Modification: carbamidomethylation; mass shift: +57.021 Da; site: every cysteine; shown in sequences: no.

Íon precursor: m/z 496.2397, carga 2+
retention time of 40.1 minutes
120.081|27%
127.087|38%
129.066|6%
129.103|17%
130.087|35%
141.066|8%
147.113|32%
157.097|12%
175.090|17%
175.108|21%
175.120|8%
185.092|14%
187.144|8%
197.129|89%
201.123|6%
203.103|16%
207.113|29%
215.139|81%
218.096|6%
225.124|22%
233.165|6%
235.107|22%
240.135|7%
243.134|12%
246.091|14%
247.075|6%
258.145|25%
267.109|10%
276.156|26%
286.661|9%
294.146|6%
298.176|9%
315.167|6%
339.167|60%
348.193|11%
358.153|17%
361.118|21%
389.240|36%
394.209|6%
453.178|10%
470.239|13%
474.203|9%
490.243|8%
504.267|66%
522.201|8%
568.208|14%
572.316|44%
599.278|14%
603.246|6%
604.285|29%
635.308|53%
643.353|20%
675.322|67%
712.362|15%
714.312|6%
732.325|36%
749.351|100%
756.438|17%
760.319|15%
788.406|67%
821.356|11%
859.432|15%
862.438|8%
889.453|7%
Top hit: ELNMDLEK
Certainty: 90%
PTMs: none
Monoisotopic mass: 990.4692 Da
Precursor error: -4.4 ppm
Bonds covered: 7 of 7
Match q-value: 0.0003
Measured neutral mass: 990.465 Da
Stretches of unproven order: none
Labelled peaks: 749.351 y6, 215.139 a2, 504.267 y4, 339.167 b3-H2O, 635.308 y5, 732.325 y6-NH3, 389.240 y3, 130.087 y1-NH3, 147.113 y1, 276.156 y2, 258.145 y2-H2O, 225.124 b2-H2O, 361.118 internal-NMD, 129.103 y1-H2O, 246.091 internal-NM, 243.134 b2, 474.203 internal-LNMD, 862.438 y7, 247.075 internal-MD, 218.096 internal-NM-CO, 603.246 b5
Looks chimeric with: TTLANWER/2 at m/z 495.75, with 175.120 y1, 203.103 b2, 490.243 y3, 604.285 y4, 675.322 y5, 788.406 y6, 889.453 y7

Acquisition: The biological material was derived from Moorella thermoacetica ATCC 39073. Sample conditions: strain: ATCC 39073. Protein cleavage by trypsin. Tandem mass spectra were obtained on Orbitrap Fusion Lumos by means of HCD fragmentation.